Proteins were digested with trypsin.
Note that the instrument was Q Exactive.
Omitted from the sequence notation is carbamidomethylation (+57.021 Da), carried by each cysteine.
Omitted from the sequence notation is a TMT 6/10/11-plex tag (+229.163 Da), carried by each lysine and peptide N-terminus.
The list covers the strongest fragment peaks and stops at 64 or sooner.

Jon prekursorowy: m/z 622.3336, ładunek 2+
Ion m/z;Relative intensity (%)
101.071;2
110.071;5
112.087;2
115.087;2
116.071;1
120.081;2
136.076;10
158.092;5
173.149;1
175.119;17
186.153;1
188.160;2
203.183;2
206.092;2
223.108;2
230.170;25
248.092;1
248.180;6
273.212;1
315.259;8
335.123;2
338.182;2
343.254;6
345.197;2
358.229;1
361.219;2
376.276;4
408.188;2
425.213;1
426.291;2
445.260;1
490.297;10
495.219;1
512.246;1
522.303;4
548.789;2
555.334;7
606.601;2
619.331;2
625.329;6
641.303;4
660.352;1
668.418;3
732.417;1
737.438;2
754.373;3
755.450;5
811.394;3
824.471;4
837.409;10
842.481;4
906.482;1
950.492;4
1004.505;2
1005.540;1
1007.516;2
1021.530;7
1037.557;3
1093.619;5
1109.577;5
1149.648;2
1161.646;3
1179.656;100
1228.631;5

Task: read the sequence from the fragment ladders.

Converting the precursor at m/z 622.3336 (2+) to neutral mass gives 1242.653 Da.

With water plus a proton (19.018) as the starting point, the y ladder from the C-terminus reads:
y1 175.119: +156.101 = R
y2 338.182: +163.063 = Y
y3 425.213: +87.031 = S
y4 512.246: +87.033 = S
y5 625.329: +113.083 = L/I
y6 754.373: +129.044 = E
From the last y ion up to MH+: 489.29 = perhaps L/I + M(+15.99), or P + Y, after taking off the terminal +229.16 (order unknown)

In the b series, reading runs from the N-terminus and begins at a proton (1.007):
b1 343.254: +342.247 = L/I with the terminal +229.16
b3 619.331: +276.077 = perhaps E + M(+15.99) (order unknown)
b4 732.417: +113.086 = L/I
b6 906.482: +174.065 = perhaps S + S
From the final b ion to the full peptide (MH+, water subtracted): 319.17 = perhaps R + Y (order unknown)

Given the precursor mass, the b ion at 343.254 and the y ion at 754.373 break bonds that are 147.04 apart: M(+15.99)

Match = LM[Oxidation]EISSYR, mass (calc.) = 1242.648 Da. Caveat: nothing in these steps tells L from I.

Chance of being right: 0.99
Annotation:
y1 175.119
y2 338.182
y3 425.213
y4 512.246
y5 625.329
y6 754.373
b1 343.254
b3 619.331
b4 732.417
b6 906.482
y1-NH3 158.092
y3-NH3 408.188
y4-NH3 495.219
y7-CH4SO 837.409
b2-CH4SO 426.291
b3-CH4SO 555.334
b4-CH4SO 668.418
b5-CH4SO 755.450
b6-CH4SO 842.481
b7-CH4SO 1005.540
a1 315.259
Imm-R-NH3 112.087
Imm-Y 136.076
cleaved tag 230.170